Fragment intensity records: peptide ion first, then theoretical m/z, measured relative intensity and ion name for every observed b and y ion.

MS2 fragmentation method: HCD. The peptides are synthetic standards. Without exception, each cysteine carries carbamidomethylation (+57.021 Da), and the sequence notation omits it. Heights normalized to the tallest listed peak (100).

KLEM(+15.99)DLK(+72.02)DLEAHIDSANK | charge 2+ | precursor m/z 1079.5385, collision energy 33
534.252 (rel. 100) "y5"
419.225 (rel. 83) "y4"
1212.585 (rel. 65) "y11"
784.395 (rel. 64) "y7"
756.374 (rel. 56) "b12(2+)"
855.432 (rel. 54) "y8"
1097.559 (rel. 54) "y10"
1412.702 (rel. 48) "y12"
647.336 (rel. 43) "y6"
261.156 (rel. 42) "y2"
984.474 (rel. 40) "y9"
1374.682 (rel. 36) "b11"
1061.518 (rel. 35) "b8"
870.430 (rel. 35) "b14(2+)"
1525.786 (rel. 34) "y13"
633.291 (rel. 33) "b5"
371.229 (rel. 31) "b3"
1303.645 (rel. 29) "b10"
1006.486 (rel. 28) "b17(2+)"
946.491 (rel. 28) "b7"
147.113 (rel. 23) "y1"
913.946 (rel. 20) "b15(2+)"
242.186 (rel. 20) "b2"
1015.491 (rel. 19) "y17(2+)"
332.193 (rel. 19) "y3"
1511.741 (rel. 14) "b12"
1624.825 (rel. 13) "b13"
763.396 (rel. 13) "y13(2+)"
1640.813 (rel. 12) "y14"
746.375 (rel. 12) "b6"
812.916 (rel. 9) "b13(2+)"

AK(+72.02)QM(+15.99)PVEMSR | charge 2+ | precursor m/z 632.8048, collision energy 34
718.355 (rel. 100) "y6"
272.160 (rel. 62) "b2"
175.119 (rel. 51) "y1"
400.219 (rel. 34) "b3"
522.234 (rel. 32) "y4"
262.151 (rel. 26) "y2"
393.191 (rel. 22) "y3"
993.449 (rel. 17) "y8"

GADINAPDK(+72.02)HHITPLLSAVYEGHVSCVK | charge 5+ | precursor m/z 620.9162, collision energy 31
244.093 (rel. 100) "b3"
129.066 (rel. 97) "b2"
826.923 (rel. 75) "b15(2+)"
147.113 (rel. 57) "y1"
246.181 (rel. 28) "y2"
926.981 (rel. 27) "b17(2+)"
721.855 (rel. 26) "b13(2+)"
754.337 (rel. 21) "b8"
542.257 (rel. 18) "b6"
357.177 (rel. 17) "b4"
729.380 (rel. 17) "b20(3+)"
786.393 (rel. 17) "y7"
883.465 (rel. 17) "b16(2+)"
770.381 (rel. 16) "b14(2+)"
471.220 (rel. 16) "b5"
477.730 (rel. 15) "b9(2+)"
1093.566 (rel. 15) "b20(2+)"
393.700 (rel. 9) "y7(2+)"
829.932 (rel. 8) "y15(2+)"
716.374 (rel. 7) "y19(3+)"
365.189 (rel. 7) "y6(2+)"
772.394 (rel. 6) "b21(3+)"
296.660 (rel. 6) "y5(2+)"
1442.702 (rel. 6) "b13"
546.259 (rel. 6) "b10(2+)"
614.789 (rel. 5) "b11(2+)"
821.421 (rel. 3) "y21(3+)"
954.453 (rel. 2) "b9"
791.401 (rel. 2) "b22(3+)"

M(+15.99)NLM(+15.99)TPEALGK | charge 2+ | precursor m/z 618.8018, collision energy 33
614.351 (rel. 100) "y6"
204.134 (rel. 88) "y2"
262.086 (rel. 84) "b2"
715.398 (rel. 62) "y7"
147.113 (rel. 61) "y1"
375.170 (rel. 50) "b3"
862.434 (rel. 39) "y8"
388.255 (rel. 38) "y4"
975.518 (rel. 26) "y9"
317.218 (rel. 23) "y3"
522.205 (rel. 10) "b4"

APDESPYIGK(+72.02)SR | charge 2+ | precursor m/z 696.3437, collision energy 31
169.097 (rel. 100) "b2"
892.489 (rel. 83) "y7"
175.119 (rel. 71) "y1"
519.289 (rel. 35) "y4"
979.521 (rel. 30) "y8"
284.124 (rel. 25) "b3"
1223.590 (rel. 20) "y10"
660.825 (rel. 19) "y11(2+)"
500.199 (rel. 18) "b5"
632.373 (rel. 16) "y5"
1108.563 (rel. 13) "y9"
597.251 (rel. 13) "b6"
262.151 (rel. 12) "y2"
446.748 (rel. 11) "y7(2+)"
413.167 (rel. 8) "b4"
795.436 (rel. 7) "y6"
490.264 (rel. 6) "y8(2+)"
1217.568 (rel. 5) "b11"
565.772 (rel. 4) "b10(2+)"
462.267 (rel. 4) "y3"

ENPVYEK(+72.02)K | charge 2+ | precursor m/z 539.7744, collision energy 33
639.335 (rel. 100) "y4"
835.456 (rel. 79) "y6"
418.232 (rel. 61) "y6(2+)"
347.229 (rel. 44) "y2"
738.403 (rel. 32) "y5"
244.093 (rel. 27) "b2"
476.271 (rel. 18) "y3"
147.113 (rel. 10) "y1"
341.146 (rel. 4) "b3"
440.214 (rel. 1) "b4"
949.499 (rel. 1) "y7"
475.253 (rel. 1) "y7(2+)"

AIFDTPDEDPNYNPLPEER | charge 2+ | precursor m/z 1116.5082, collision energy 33
1228.596 (rel. 100) "y10"
530.257 (rel. 58) "y4"
740.394 (rel. 53) "y6"
1684.745 (rel. 34) "y14"
854.437 (rel. 23) "y7"
185.128 (rel. 13) "b2"
175.119 (rel. 13) "y1"
304.162 (rel. 11) "y2"
1343.623 (rel. 8) "y11"
1017.500 (rel. 8) "y8"
1587.692 (rel. 5) "y13"
447.224 (rel. 5) "b4"
548.271 (rel. 5) "b5"
1472.665 (rel. 5) "y12"
842.876 (rel. 4) "y14(2+)"

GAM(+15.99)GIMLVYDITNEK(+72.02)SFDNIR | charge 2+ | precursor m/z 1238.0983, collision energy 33
175.119 (rel. 100) "y1"
1686.797 (rel. 45) "y13"
402.246 (rel. 30) "y3"
1523.734 (rel. 28) "y12"
1295.623 (rel. 24) "y10"
333.123 (rel. 22) "b4"
1785.865 (rel. 21) "y14"
1524.707 (rel. 20) "b14"
751.373 (rel. 17) "y6"
1408.707 (rel. 16) "y11"
690.331 (rel. 15) "b7"
577.247 (rel. 14) "b6"
446.207 (rel. 13) "b5"
1194.575 (rel. 11) "y9"
288.203 (rel. 10) "y2"
951.489 (rel. 10) "y7"
517.273 (rel. 8) "y4"
276.101 (rel. 8) "b3"

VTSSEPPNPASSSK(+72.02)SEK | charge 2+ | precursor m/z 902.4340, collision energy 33
650.823 (rel. 100) "y12(2+)"
1300.638 (rel. 64) "y12"
992.490 (rel. 41) "y9"
1203.585 (rel. 19) "y11"
824.400 (rel. 10) "y7"
1106.532 (rel. 9) "y10"
201.123 (rel. 9) "b2"
737.368 (rel. 7) "y6"
602.296 (rel. 6) "y11(2+)"
363.187 (rel. 5) "y3"
650.336 (rel. 4) "y5"
1154.532 (rel. 4) "b12"
895.437 (rel. 4) "y8"
147.113 (rel. 4) "y1"
563.304 (rel. 3) "y4"
504.230 (rel. 3) "b5"
496.748 (rel. 2) "y9(2+)"
276.155 (rel. 2) "y2"
812.378 (rel. 2) "b8"
375.187 (rel. 2) "b4"
1603.745 (rel. 2) "y15"
1429.681 (rel. 1) "y13"
288.155 (rel. 1) "b3"
553.770 (rel. 1) "y10(2+)"
1516.713 (rel. 1) "y14"

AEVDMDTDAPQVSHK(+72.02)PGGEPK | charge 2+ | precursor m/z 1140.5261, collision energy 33
584.304 (rel. 100) "y6"
244.166 (rel. 52) "y2"
201.087 (rel. 45) "b2"
1332.691 (rel. 44) "y12"
1008.511 (rel. 28) "y9"
784.420 (rel. 22) "y7"
415.182 (rel. 19) "b4"
921.479 (rel. 15) "y8"
1403.728 (rel. 11) "y13"
661.250 (rel. 9) "b6"
933.439 (rel. 9) "y17(2+)"
487.251 (rel. 8) "y5"
810.405 (rel. 8) "y15(2+)"
546.223 (rel. 7) "b5"

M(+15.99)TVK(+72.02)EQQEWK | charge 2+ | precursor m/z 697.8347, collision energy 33
1047.510 (rel. 100) "y7"
847.394 (rel. 76) "y6"
249.090 (rel. 66) "b2"
1146.579 (rel. 60) "y8"
333.192 (rel. 44) "y2"
147.113 (rel. 26) "y1"
348.159 (rel. 26) "b3"
718.352 (rel. 25) "y5"
590.293 (rel. 17) "y4"
1247.627 (rel. 15) "y9"
462.235 (rel. 15) "y3"
548.275 (rel. 8) "b4"
524.259 (rel. 8) "y7(2+)"
573.793 (rel. 7) "y8(2+)"
677.317 (rel. 4) "b5"

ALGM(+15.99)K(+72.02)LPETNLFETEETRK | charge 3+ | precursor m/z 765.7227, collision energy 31
797.391 (rel. 100) "y13(2+)"
853.933 (rel. 34) "y14(2+)"
1039.505 (rel. 33) "y8"
892.437 (rel. 28) "y7"
589.301 (rel. 23) "b5"
242.150 (rel. 22) "b3"
763.394 (rel. 22) "y6"
185.128 (rel. 21) "b2"
684.344 (rel. 17) "y11(2+)"
1593.776 (rel. 17) "y13"
702.385 (rel. 15) "b6"
147.113 (rel. 14) "y1"
662.347 (rel. 11) "y5"
1152.589 (rel. 9) "y9"
520.256 (rel. 9) "y8(2+)"
1266.632 (rel. 9) "y10"
1143.571 (rel. 8) "b10"
928.481 (rel. 8) "b8"
389.185 (rel. 8) "b4"
953.991 (rel. 7) "y15(2+)"
533.304 (rel. 7) "y4"
404.262 (rel. 7) "y3"
382.201 (rel. 6) "y6(2+)"
799.438 (rel. 4) "b7"
1367.680 (rel. 3) "y11"
1056.020 (rel. 3) "y17(2+)"
446.722 (rel. 3) "y7(2+)"
331.677 (rel. 2) "y5(2+)"
748.865 (rel. 1) "y12(2+)"
946.453 (rel. 1) "b16(2+)"
303.214 (rel. 1) "y2"
628.831 (rel. 1) "b11(2+)"
1403.724 (rel. 1) "b12"